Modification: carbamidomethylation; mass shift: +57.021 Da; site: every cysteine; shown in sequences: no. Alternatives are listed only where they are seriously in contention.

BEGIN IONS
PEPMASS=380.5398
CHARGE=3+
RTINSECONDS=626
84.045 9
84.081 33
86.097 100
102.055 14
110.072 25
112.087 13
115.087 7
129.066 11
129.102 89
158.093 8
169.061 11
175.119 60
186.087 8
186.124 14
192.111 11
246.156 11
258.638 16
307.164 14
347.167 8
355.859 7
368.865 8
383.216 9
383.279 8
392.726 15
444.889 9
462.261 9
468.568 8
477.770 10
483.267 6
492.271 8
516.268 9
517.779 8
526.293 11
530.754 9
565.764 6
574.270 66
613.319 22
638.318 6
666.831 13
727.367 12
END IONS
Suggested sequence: GQKVNPHGFR (0.99)
Elemental formula: C50H78N18O13; Calculated monoisotopic mass: 1138.5996 Da; Matched intensity: 35%; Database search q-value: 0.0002; Protein: Small ribosomal subunit protein uS3 (rpsC, Q0RRR5); Species: Frankia alni; Order not shown by the fragments: G1-Q2, K3-V4, H7-F9
Assigned peaks: 84.045 imm(Q-NH3), 84.081 imm(K-NH3), 110.072 imm(H), 112.087 imm(R-NH3), 158.093 a_2, 169.061 b_2-NH3, 175.119 y_1, 186.087 b_2, 258.638 y_4²⁺, 307.164 y_5²⁺, 477.770 y_8²⁺, 516.268 y_4, 613.319 y_5, 727.367 y_6

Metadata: The sample material stems from Frankia alni ACN14a. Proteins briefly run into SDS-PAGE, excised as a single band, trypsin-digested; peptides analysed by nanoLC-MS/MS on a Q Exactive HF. Conditions of this sample: strain: ACN14a. Peptides were generated by digestion with trypsin.